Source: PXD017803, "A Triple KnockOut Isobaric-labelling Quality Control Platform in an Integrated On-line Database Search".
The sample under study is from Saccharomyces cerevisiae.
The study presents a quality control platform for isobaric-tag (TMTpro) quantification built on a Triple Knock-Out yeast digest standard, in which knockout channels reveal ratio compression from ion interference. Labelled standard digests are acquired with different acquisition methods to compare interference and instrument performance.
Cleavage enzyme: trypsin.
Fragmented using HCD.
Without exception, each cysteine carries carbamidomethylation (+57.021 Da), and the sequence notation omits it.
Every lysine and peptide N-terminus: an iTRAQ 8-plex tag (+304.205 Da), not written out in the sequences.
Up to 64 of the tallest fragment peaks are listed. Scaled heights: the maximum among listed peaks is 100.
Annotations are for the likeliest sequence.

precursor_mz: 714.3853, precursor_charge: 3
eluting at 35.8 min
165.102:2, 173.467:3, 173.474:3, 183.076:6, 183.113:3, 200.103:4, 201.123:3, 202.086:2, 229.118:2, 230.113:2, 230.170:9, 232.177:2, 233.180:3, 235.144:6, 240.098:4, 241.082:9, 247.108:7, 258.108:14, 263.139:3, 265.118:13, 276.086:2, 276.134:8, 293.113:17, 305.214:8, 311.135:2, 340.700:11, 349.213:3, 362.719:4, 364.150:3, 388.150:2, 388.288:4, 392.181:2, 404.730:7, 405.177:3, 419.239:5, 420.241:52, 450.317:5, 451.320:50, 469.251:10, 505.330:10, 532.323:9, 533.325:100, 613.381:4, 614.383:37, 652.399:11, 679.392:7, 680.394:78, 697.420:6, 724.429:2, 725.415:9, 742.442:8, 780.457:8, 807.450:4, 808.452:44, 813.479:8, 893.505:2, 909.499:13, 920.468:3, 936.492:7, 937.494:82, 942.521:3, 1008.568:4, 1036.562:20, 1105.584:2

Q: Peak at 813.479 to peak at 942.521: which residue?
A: Observed difference: 129.042. Matching residue: glutamate (E). Residue mass: 129.043.

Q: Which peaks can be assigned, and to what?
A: int AQ = 200.103 | int EV-28 = 201.123 | int EV = 229.118 | int QE-28 = 230.113 | int VY-28 = 235.144 | int QE-18 = 240.098 | int QE = 258.108 | int VY = 263.139 | int YE-28 = 265.118 | int FQ = 276.134 | int YE = 293.113 | whole tag = 305.214 | int YEA = 364.150 | int EVY = 392.181 | int FQE = 405.177 | b1 = 420.241 | y1 = 451.320 | a2 = 505.330 | b2 = 533.325 | y2 = 614.383 | a3 = 652.399 | b3 = 680.394 | y3-18 = 724.429 | y3-17 = 725.415 | y3 = 742.442 | a4 = 780.457 | b4 = 808.452 | y4 = 813.479 | a5 = 909.499 | b5-17 = 920.468 | b5 = 937.494 | y5 = 942.521 | a6 = 1008.568 | b6 = 1036.562 | y6 = 1105.584

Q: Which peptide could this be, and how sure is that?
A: DIFQEVYEAQYK (confidence 99%)

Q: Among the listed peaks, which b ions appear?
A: b1, b2, b3, b4, b5 and b6.

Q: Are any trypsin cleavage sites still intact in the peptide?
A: There are none.

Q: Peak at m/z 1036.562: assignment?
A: Assignment for m/z 1036.562: b6, i.e. the first 6 residues (DIFQEV), charge 1+.